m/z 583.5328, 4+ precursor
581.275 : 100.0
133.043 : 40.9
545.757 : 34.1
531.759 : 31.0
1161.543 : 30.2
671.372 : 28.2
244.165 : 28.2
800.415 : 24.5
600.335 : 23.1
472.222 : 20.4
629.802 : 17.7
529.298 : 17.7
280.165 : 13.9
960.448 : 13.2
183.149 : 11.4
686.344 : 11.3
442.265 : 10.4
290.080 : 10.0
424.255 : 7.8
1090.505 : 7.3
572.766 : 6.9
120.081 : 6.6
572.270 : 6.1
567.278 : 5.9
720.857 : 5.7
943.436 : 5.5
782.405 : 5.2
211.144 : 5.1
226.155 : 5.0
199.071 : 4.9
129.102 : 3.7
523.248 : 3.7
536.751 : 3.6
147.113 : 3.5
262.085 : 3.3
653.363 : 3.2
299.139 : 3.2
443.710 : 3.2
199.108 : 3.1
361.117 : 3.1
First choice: SPLHEHANGFAPLC[Carbamidomethyl]EAASPTPK (99%)
Elemental formula: C102H155N29O32S; Theoretical neutral mass: 2330.1114 Da; Precursor mass error: -4.0 ppm; Bond coverage: 13 of 21; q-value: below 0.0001; Protein match: Protein PRRC2C-like (LOC113493000, A0A7E5VE28); Location: 1916-1937; Species: Trichoplusia ni; Residues the ladder does not order: S1-N8, P19-T20
Ions assigned:
581.275 : 100.0 [b11(2+)]
133.043 : 40.9 [imm(C(cam))]
545.757 : 34.1 [b10(2+)]
531.759 : 31.0 [?]
1161.543 : 30.2 [b11]
671.372 : 28.2 [y7]
244.165 : 28.2 [y2]
800.415 : 24.5 [y8]
600.335 : 23.1 [y6]
472.222 : 20.4 [b9(2+)]
629.802 : 17.7 [b12(2+)]
529.298 : 17.7 [y5]
280.165 : 13.9 [b3-H2O]
960.448 : 13.2 [y9]
183.149 : 11.4 [internal PL-CO]
686.344 : 11.3 [b13(2+)]
442.265 : 10.4 [y4]
290.080 : 10.0 [internal C[Carbamidomethyl]E]
424.255 : 7.8 [y4-H2O]
1090.505 : 7.3 [b10]
572.766 : 6.9 [b11-NH3(2+)]
120.081 : 6.6 [imm(F)]
572.270 : 6.1 [b11-H2O(2+)]
567.278 : 5.9 [?]
720.857 : 5.7 [?]
943.436 : 5.5 [b9]
782.405 : 5.2 [y8-H2O]
211.144 : 5.1 [internal PL]
226.155 : 5.0 [y2-H2O]
199.071 : 4.9 [?]
129.102 : 3.7 [y1-H2O]
523.248 : 3.7 [?]
536.751 : 3.6 [b10-H2O(2+)]
147.113 : 3.5 [y1]
262.085 : 3.3 [internal C[Carbamidomethyl]E-CO]
653.363 : 3.2 [y7-H2O]
299.139 : 3.2 [?]
443.710 : 3.2 [b8(2+)]
199.108 : 3.1 [internal PT]
361.117 : 3.1 [internal C[Carbamidomethyl]EA]

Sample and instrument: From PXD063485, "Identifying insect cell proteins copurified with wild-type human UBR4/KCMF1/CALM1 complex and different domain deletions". The sample originates from Trichoplusia ni. Experimental condition: strain: High Five cells; material: purified recombinant human UBR4/KCMF1/CALM1 complex with copurified insect proteins; extract: HisTrap affinity and size-exclusion purification. Cleaved with trypsin. Mass spectrometer: Orbitrap Exploris 480. Fragmentation method: HCD.